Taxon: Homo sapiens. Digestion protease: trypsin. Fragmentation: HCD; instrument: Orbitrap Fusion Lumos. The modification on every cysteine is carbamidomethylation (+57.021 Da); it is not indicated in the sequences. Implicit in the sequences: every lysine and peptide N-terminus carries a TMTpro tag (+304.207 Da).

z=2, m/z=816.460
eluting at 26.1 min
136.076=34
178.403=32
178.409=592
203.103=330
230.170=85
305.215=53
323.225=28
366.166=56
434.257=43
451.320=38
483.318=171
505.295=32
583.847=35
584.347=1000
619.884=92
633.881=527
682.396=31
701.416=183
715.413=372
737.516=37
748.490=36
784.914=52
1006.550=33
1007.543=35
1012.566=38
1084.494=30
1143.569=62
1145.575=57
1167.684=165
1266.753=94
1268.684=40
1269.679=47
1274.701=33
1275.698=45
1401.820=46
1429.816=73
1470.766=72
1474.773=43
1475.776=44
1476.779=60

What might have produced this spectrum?
KLDSDVYPS
Estimated confidence: 95%

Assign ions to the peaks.
m/z 136.076: imm(Y)
m/z 203.103: y2
m/z 305.215: intact tag
m/z 366.166: y3
m/z 584.347: b5(2+)
m/z 633.881: b6(2+)
m/z 715.413: b7(2+)
m/z 737.516: b1
m/z 1167.684: b5
m/z 1266.753: b6
m/z 1401.820: a7
m/z 1429.816: b7

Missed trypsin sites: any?
Missed cleavages: 1; C-terminal to K1.